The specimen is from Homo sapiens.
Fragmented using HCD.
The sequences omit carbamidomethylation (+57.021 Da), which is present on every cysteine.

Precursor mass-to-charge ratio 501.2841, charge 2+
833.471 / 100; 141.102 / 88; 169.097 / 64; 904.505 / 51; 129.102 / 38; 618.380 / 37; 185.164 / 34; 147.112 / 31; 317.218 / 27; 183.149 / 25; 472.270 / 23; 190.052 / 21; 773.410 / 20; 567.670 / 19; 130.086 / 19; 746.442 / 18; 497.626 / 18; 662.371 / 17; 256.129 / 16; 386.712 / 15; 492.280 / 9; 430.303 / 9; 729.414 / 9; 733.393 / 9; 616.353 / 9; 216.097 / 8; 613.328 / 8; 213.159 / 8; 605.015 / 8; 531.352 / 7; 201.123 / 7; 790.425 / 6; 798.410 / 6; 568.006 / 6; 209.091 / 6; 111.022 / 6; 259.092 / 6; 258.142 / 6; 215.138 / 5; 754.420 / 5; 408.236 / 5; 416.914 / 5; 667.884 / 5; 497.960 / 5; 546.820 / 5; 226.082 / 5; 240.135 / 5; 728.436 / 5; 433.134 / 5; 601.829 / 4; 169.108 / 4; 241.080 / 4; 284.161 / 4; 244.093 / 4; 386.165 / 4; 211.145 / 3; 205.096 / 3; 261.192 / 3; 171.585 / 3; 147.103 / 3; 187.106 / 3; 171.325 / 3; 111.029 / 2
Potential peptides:
1. PASQSTLGLK - 99%
PTMs: none; Monoisotopic mass: 1000.5553 Da; Error: -1.7 ppm; Matched intensity: 60%; Backbone bonds with an ion: 8 of 9; Protein match: Nucleolar and spindle-associated protein 1 (NUSAP1, Q9BXS6); Residues: 258-267; Organism: Homo sapiens
Peak assignments:
147.112: y1
317.218: y3
430.303: y4
531.352: y5
618.380: y6
746.442: y7
833.471: y8
904.505: y9
169.097: b2
256.129: b3
129.102: y1-H2O
130.086: y1-NH3
728.436: y7-H2O
729.414: y7-NH3
408.236: y8-H2O++
141.102: a2
492.280: parent-H2O++
215.138: int. TL
216.097: int. SQ